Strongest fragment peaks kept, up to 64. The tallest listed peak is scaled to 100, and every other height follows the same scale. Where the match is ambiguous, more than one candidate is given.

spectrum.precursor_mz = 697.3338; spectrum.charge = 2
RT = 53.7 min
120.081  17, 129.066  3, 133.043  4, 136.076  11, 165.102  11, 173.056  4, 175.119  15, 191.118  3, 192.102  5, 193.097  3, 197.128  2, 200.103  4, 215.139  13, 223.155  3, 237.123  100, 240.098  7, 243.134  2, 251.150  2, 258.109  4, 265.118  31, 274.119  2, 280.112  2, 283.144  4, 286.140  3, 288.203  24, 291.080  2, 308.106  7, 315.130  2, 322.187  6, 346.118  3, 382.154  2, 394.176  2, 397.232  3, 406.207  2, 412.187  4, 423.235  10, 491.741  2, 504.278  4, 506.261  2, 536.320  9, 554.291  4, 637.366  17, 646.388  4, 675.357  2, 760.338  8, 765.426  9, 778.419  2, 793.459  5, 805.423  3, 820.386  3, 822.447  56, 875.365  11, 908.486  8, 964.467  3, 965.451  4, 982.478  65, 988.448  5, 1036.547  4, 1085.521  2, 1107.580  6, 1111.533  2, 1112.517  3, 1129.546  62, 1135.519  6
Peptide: TYFC(+57.02)GQTLTFR
Estimated confidence: firm
Elemental formula: C63H92N16O18S
Calculated monoisotopic mass: 1392.6496 Da
Backbone bonds with an ion: 9 of 10
Organism: Homo sapiens
Precursor neutral mass: 1392.653 Da
Peaks accounted for:
mz,ion
120.08,imm. F
133.04,imm. C(cam)
136.08,imm. Y
175.12,y1
197.13,int(TL-H2O)
215.14,int(TL)
237.12,a2
265.12,b2
280.11,int(FC(+57.02)-CO)
308.11,int(FC(+57.02))
322.19,y2
346.12,int(C(+57.02)GQ)
394.18,b3-H2O
406.21,y3-NH3
412.19,b3
423.24,y3
491.74,y8²⁺
536.32,y4
637.37,y5
765.43,y6
805.42,y7-NH3
822.45,y7
964.47,y8-H2O
965.45,y8-NH3
982.48,y8
1111.53,y9-H2O
1112.52,y9-NH3
1129.55,y9

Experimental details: The sample was prepared from Homo sapiens. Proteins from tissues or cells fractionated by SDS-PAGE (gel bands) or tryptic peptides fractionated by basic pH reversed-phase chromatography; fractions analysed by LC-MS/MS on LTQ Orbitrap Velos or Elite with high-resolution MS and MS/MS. Experimental condition: clinical group: histologically normal; time: adult; material: CD4+ T cells; extract: basic reversed-phase peptide fractionation; method: basic reversed-phase fractionation, LTQ Orbitrap Elite; fraction: 18. For these spectra the fragmentation method was HCD.